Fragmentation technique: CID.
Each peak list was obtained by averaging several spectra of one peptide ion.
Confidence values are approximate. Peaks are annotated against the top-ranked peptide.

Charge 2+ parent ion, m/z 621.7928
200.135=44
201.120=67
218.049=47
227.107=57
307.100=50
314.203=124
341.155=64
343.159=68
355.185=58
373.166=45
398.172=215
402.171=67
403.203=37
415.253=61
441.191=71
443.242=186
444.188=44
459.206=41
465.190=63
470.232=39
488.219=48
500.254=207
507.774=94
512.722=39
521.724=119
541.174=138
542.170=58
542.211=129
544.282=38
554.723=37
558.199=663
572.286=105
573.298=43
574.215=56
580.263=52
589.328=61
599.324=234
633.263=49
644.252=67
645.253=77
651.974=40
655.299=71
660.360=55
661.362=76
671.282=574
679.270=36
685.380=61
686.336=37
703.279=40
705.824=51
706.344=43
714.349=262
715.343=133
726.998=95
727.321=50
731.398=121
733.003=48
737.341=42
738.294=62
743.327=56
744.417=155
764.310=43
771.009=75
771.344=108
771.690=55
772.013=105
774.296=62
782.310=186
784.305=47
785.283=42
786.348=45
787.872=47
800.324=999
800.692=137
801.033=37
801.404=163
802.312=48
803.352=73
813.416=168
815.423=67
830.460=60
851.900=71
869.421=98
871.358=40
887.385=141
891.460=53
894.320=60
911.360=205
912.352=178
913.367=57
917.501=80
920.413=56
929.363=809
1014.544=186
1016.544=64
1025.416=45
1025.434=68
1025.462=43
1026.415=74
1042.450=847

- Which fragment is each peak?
  y2 = 227.11 | y3 = 341.16 | y4 = 398.17 | y5 = 558.20 | y6 = 671.28 | y7 = 800.32 | y8 = 929.36 | y8^2 = 465.19 | y9 = 1042.45 | y9^2 = 521.72 | b2 = 201.12 | b3 = 314.20 | b4 = 443.24 | b5 = 572.29 | y5-NH3 = 541.17 | y7-H2O = 782.31 | y8-H2O = 911.36 | y8-NH3 = 912.35 | y9-NH3 = 1025.43 | y9-H2O^2 = 512.72 | a4 = 415.25 | a5 = 544.28 | y5-NH3 M+1 = 542.17 | b5 M+1 = 573.30 | y8-NH3 M+1 = 913.37

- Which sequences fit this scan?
  SILEELC(cam)GNAH (secure, 99%)

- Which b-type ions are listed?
  b2, b3, b4 and b5.

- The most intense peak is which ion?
  For m/z 800.324, the assignment is y7: the last 7 residues (ELCGNAH), charge 1+.

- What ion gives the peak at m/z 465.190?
  Ion y8^2 is the peak at m/z 465.190: the last 8 residues (EELCGNAH), charge 2+.